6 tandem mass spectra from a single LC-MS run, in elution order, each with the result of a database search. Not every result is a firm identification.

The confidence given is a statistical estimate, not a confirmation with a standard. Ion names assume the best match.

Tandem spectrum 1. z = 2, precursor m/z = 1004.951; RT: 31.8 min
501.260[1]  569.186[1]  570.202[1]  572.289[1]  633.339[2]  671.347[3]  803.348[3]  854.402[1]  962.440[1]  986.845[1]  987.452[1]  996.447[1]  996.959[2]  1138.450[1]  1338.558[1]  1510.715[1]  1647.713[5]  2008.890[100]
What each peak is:
2008.890  precursor
671.347  b6
854.402  b8-H2O
572.289  b5
996.447  precursor-NH3++
1338.558  y12
Possible identities:
1. SLYHAVSNSC(+57.02)IDSSPSER (confidence 60%)
2. another sequence or form (confidence 40%)

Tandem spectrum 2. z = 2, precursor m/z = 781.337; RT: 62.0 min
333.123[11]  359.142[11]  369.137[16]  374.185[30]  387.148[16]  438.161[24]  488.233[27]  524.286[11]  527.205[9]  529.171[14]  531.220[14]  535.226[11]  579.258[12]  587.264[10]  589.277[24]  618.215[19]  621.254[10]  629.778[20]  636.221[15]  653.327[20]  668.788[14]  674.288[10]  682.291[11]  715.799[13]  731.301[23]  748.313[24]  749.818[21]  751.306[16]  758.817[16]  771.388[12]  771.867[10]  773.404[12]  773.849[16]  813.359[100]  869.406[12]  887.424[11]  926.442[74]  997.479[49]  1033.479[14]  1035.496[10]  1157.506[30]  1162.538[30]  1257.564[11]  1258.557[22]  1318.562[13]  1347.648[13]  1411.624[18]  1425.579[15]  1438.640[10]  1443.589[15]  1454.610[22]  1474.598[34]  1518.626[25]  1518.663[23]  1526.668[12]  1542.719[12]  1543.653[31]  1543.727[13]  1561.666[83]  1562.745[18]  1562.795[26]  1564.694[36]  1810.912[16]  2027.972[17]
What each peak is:
813.359  y6
1561.666  precursor
926.442  y7
997.479  y8
1157.506  y9
731.301  b7-H2O
1258.557  y10
629.778  y10++
653.327  y5
618.215  b6-H2O
387.148  b4-H2O
636.221  b6
579.258  y9++
524.286  y4
333.123  int TC(+57.02)A
Possible identities:
1. ESSTC(+57.02)AIC(+57.02)EFVMK (confidence 99%)

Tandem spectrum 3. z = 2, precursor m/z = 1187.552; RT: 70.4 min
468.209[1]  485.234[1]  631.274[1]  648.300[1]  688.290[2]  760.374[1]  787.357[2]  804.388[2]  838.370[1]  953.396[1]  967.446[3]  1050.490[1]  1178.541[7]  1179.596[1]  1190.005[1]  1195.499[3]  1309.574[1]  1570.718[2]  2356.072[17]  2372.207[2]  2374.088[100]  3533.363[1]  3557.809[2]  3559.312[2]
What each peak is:
2374.088  precursor
1178.541  precursor-H2O++
1195.499  y10
967.446  b8
804.388  b7
787.357  b7-NH3
688.290  b6-NH3
1570.718  y13
838.370  y7
648.300  b5
1179.596  b10
485.234  b4
953.396  y8
631.274  b5-NH3
1050.490  y18-H2O++
468.209  b4-NH3
Possible identities:
1. QQLDYGVYVINQDGDETFNR (confidence 90%)

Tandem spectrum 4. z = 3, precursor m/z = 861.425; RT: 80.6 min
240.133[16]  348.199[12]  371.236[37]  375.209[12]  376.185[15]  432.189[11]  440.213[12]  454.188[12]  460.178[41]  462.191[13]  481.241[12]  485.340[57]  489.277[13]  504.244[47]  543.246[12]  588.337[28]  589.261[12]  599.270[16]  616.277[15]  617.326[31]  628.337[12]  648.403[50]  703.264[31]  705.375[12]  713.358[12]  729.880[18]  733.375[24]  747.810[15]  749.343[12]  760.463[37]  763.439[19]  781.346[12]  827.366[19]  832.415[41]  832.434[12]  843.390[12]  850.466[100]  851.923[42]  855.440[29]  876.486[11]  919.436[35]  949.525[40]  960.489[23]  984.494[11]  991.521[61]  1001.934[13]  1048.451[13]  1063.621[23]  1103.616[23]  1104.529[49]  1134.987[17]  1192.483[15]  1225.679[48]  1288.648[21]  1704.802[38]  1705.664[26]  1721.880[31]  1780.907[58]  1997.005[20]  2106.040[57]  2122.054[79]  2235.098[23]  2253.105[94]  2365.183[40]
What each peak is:
850.466  y7
1780.907  y15
485.340  y4
2106.040  y18-NH3
648.403  y5
1225.679  y10
460.178  b4
2365.183  y20
949.525  y8
703.264  b6
855.440  y14++
2235.098  y19-NH3
763.439  y6
1192.483  b11-H2O
432.189  a4
Possible identities:
1. GC(+57.02)LEQDVAYSSFYLVSDYPIKK (confidence 90%)

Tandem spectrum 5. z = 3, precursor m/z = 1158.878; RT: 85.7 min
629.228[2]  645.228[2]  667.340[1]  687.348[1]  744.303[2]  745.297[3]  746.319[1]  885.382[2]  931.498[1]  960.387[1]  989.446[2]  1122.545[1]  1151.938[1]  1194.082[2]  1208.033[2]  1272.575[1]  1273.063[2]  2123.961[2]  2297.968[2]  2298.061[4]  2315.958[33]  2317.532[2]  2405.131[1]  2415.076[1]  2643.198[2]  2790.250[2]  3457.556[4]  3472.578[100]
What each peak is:
2790.250  y24
1208.033  y21++
2643.198  y23
2415.076  y21
931.498  b9
667.340  b7-H2O
1272.575  y22++
Possible identities:
1. VGTAENIFVEC(+57.02)QDC(+57.02)TGGNIQVEINVMNHPTK (confidence 60%)
2. another sequence or form (confidence 40%)

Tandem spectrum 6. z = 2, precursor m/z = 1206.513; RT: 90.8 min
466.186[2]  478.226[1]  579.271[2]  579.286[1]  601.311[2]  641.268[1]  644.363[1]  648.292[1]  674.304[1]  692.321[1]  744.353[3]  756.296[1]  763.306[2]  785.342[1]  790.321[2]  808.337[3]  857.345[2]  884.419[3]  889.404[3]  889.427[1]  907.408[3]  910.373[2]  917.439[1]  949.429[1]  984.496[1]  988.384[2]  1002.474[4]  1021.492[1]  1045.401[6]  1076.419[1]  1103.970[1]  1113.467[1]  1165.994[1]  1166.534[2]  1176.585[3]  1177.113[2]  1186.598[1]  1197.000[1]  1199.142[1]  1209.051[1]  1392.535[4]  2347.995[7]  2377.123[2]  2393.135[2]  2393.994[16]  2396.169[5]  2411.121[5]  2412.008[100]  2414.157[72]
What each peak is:
2412.008  precursor
1045.401  y9
1392.535  y12
1002.474  b9-H2O
907.408  b8
808.337  b7
889.404  b8-H2O
988.384  y8
579.271  b5
466.186  b4
857.345  y7
790.321  b7-H2O
641.268  y5
1103.970  y19-NH3++
756.296  y6
Possible identities:
1. TSYNLNDVLSEMGMTDM(+15.99)FGDR (confidence 90%)

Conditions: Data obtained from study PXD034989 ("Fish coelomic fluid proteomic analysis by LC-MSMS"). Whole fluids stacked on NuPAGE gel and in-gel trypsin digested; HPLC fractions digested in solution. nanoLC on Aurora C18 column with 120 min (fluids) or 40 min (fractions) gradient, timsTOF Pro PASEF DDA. Enzyme: trypsin. Which instrument? timsTOF Pro.